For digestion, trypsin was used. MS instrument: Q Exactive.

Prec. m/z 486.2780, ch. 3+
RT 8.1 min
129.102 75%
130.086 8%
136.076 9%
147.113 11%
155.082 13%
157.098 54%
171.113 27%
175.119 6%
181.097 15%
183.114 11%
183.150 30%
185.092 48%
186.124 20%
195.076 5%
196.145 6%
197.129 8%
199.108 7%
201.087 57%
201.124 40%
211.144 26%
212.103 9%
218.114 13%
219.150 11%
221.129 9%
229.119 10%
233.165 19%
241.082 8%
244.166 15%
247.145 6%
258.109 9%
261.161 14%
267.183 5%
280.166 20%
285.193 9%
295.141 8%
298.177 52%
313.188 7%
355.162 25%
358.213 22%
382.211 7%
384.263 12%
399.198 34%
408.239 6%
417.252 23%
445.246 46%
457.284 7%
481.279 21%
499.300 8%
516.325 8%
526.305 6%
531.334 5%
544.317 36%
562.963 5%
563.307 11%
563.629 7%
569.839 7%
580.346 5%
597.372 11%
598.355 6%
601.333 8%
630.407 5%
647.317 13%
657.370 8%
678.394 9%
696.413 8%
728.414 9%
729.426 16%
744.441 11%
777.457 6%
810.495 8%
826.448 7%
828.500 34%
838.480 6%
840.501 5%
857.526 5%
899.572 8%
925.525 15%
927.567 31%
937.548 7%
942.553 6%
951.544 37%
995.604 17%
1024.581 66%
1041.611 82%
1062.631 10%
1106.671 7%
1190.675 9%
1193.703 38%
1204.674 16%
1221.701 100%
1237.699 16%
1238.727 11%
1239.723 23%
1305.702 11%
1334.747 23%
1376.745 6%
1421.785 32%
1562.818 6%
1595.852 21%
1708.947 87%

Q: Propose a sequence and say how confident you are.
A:
* SPLFVGKVVNPTQA	99%

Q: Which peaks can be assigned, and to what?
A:
ion	m/z
a2	157.098
b2	185.092
y2-NH3	201.087
y2	218.114
b3-H2O	280.166
VGK internal	285.193
b3	298.177
VVN internal	313.188
PLF internal	358.213
VGKV internal	384.263
a4	417.252
b4	445.246
PLFV internal	457.284
b5-H2O	526.305
b5	544.317
b11(2+)	569.839
b6	601.333
b7	729.426
b8-H2O	810.495
b8	828.500
y8-H2O	838.480
a9	899.572
b9	927.567
b10-NH3	1024.581
b10	1041.611
b12-H2O	1221.701
b12	1239.723

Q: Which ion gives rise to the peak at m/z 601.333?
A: What appears at m/z 601.333 is b6, namely the first 6 residues (SPLFVG), charge 1+.

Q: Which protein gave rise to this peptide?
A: Alpha-1-antiproteinase (SERPINA1, P34955, Bos taurus), residues 403 to 416.

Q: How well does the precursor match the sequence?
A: With a calculated m/z of 486.2768, the error comes to +2.5 ppm.